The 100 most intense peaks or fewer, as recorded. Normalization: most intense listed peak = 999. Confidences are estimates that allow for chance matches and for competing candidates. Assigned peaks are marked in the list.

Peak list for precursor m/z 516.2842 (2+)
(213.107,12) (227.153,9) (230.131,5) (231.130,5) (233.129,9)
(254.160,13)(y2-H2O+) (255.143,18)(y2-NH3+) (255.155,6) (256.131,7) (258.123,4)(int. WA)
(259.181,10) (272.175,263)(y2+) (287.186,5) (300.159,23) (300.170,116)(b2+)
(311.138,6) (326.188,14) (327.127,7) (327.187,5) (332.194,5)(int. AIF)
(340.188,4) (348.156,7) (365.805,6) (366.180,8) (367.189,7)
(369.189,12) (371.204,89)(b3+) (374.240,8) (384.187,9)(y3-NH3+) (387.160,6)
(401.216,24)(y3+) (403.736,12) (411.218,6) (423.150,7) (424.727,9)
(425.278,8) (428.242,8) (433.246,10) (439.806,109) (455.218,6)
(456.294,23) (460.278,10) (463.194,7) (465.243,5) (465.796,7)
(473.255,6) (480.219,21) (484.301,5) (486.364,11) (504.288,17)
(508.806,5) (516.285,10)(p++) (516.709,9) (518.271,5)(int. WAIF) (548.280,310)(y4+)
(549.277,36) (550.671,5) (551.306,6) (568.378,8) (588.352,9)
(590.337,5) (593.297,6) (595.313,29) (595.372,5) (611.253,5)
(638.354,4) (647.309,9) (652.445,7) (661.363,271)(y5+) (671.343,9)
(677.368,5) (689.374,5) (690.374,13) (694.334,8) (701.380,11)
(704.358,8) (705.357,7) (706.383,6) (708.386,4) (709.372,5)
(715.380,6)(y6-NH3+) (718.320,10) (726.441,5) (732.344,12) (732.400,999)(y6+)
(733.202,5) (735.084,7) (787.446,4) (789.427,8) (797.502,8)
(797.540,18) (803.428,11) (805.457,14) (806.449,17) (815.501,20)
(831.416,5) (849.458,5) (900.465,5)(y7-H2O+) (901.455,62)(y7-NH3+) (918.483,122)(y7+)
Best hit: IWAIFEPR
Reliability: secure
Mods: none
Molecular formula: C51H74N12O11
Mass error: -6.0 ppm
Share of listed intensity explained: 73%
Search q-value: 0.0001
Observed mass: 1030.554 Da
Order not fixed by the main ion series: P7-R8

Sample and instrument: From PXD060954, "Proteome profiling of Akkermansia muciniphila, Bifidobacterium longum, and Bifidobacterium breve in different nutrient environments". The sample originates from Akkermansia muciniphila ATCC BAA-835. Sample details: strain: ATCC BAA-835; treatment: monoculture; medium: BHI base medium; material: cell pellet; time: 24 h. The digest was prepared with trypsin. The measurements were made on timsTOF Pro.